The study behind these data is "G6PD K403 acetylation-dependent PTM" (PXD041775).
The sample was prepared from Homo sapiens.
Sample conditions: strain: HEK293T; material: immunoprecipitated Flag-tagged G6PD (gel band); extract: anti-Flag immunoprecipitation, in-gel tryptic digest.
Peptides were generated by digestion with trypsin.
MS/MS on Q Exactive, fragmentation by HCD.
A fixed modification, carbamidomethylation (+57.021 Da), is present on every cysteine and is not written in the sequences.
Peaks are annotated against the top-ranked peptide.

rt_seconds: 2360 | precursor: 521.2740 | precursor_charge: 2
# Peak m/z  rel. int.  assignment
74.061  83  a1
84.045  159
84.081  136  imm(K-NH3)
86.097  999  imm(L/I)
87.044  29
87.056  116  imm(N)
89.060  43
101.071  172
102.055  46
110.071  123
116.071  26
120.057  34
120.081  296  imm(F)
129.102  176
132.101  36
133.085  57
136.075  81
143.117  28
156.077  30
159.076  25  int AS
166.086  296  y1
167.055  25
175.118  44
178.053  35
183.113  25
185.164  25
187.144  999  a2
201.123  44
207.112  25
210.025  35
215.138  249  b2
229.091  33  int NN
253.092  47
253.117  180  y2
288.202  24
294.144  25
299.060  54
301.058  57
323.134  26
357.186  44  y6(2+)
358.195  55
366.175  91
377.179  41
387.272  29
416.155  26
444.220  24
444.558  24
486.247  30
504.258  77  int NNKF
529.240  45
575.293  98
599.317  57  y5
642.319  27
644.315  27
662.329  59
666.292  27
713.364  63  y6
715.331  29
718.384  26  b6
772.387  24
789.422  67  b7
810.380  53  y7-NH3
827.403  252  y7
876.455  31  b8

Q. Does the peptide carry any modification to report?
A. No reportable modification.

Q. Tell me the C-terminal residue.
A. F, that is, phenylalanine.

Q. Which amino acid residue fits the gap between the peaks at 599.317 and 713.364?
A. The residue mass of asparagine (N) is 114.043, which matches the gap of 114.047.

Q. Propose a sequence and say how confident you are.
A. TLNNKFASF - high